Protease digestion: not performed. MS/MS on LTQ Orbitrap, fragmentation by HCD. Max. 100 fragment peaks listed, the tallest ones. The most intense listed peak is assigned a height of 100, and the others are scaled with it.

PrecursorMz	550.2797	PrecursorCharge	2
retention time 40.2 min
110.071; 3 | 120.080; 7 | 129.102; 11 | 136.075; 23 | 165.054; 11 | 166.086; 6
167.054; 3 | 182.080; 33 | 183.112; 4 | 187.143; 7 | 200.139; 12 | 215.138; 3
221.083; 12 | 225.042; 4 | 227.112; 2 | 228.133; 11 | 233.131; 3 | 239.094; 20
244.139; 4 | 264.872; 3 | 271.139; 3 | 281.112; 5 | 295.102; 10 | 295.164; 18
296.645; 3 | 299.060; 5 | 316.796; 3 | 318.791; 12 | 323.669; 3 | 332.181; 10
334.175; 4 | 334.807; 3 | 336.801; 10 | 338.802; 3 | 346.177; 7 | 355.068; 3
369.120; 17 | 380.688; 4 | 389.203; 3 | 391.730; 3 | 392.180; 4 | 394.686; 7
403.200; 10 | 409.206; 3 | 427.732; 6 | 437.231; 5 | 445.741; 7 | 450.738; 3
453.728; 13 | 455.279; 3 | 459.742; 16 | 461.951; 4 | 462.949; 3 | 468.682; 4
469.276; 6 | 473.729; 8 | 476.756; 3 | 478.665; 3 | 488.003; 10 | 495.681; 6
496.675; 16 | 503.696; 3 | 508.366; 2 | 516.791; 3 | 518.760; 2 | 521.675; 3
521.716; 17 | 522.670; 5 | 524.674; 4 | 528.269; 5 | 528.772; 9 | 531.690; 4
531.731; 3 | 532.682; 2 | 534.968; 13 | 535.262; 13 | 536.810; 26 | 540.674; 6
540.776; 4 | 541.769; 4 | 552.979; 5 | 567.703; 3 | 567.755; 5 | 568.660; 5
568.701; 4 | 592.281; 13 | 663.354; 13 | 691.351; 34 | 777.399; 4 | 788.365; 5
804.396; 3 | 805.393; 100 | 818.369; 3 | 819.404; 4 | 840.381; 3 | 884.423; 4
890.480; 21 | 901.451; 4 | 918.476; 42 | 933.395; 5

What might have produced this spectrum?
SRYQGVNLY (0.99)

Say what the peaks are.
182.080 -> y1, 295.164 -> y2, 409.206 -> y3, 244.139 -> b2, 535.262 -> b4, 592.281 -> b5, 296.645 -> b5^2+, 691.351 -> b6, 346.177 -> b6^2+, 805.393 -> b7, 403.200 -> b7^2+, 918.476 -> b8, 459.742 -> b8^2+, 392.180 -> y3-NH3, 227.112 -> b2-NH3, 788.365 -> b7-NH3, 394.686 -> b7-NH3^2+, 901.451 -> b8-NH3, 450.738 -> b8-H2O^2+, 663.354 -> a6, 777.399 -> a7, 890.480 -> a8, 541.769 -> precursor-NH3^2+, 200.139 -> int(NL-CO), 228.133 -> int(NL), 271.139 -> int(GVN), 136.075 -> imm(Y)

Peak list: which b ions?
b2, b4, b5, b6, b7 and b8.

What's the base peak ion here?
m/z 805.393 is due to b7, that is, the first 7 residues (SRYQGVN), charge 1+.

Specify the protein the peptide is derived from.
Polyadenylate-binding protein 4 (PABPC4, Q13310), residues 289 to 297.